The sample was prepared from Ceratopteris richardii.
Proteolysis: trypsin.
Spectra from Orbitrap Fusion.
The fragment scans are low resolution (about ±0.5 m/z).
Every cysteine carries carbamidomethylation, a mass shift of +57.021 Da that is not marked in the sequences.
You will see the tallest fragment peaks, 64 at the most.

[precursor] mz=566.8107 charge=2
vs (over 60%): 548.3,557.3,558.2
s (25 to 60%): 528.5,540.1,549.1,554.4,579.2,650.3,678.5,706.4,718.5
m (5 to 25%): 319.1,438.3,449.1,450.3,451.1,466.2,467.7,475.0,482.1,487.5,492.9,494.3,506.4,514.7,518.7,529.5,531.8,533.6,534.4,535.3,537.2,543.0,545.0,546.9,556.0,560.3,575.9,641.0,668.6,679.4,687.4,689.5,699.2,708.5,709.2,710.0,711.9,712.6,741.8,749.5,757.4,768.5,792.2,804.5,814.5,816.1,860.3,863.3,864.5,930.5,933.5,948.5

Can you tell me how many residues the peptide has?
Peptide length = 11 residues.

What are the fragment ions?
319.1: y3+ | 438.3: b5-NH3+ | 466.2: y4+ | 554.4: b6+ | 579.2: y5+ | 678.5: y6+ | 679.4: y6+ isotope | 749.5: y7+ | 814.5: b8+ | 863.3: y8+

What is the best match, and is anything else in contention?
LGVNAVIM(ox)GSR
Confidence: 99%

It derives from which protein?
UspA domain-containing protein (KP509_16G035400, A0A8T2T2A1), residues 163 to 173 (not unique: other genes encoding it, 2).

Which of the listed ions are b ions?
b6 and b8.

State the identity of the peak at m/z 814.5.
m/z 814.5 is due to b8+, that is, the first 8 residues (LGVNAVIM), charge 1+.

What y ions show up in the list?
y3, y4, y5, y6, y7 and y8.